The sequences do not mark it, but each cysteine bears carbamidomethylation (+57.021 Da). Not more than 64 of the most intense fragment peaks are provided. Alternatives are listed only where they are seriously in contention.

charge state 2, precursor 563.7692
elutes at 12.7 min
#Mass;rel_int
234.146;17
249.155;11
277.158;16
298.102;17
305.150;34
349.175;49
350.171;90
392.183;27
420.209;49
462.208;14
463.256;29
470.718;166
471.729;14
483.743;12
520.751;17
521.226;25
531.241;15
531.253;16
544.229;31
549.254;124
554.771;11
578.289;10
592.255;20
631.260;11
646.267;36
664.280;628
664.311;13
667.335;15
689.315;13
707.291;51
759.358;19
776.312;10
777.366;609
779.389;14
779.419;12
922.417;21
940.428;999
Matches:
  SVYLDEADSK | 99%
Molecular formula: C48H75N11O20; Matched intensity: 91%; Bond coverage: 7 of 9; Stretches of unproven order: S1-V2, S9-K10
Peak annotations: 940.428 [y8]; 664.280 [y6]; 777.366 [y7]; 470.718 [y8^2]; 549.254 [y5]; 350.171 [b3]; 349.175 [y3]; 420.209 [y4]; 646.267 [y6-H2O]; 463.256 [b4]; 392.183 [internal-YLD]; 521.226 [internal-YLDE]; 922.417 [y8-H2O]; 759.358 [y7-H2O]; 234.146 [y2]; 277.158 [internal-YL]; 531.241 [y5-H2O]; 462.208 [y8-NH3^2]; 689.315 [b6-H2O]; 578.289 [b5]

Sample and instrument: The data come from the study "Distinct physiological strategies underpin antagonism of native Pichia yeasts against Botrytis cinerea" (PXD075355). Species in the dataset: Pichia kudriavzevii and Pichia kluyveri. Conditions of this sample: material: cells from culture; treatment: mono-culture. Peptides were generated by digestion with trypsin. Spectrometer: timsTOF Pro.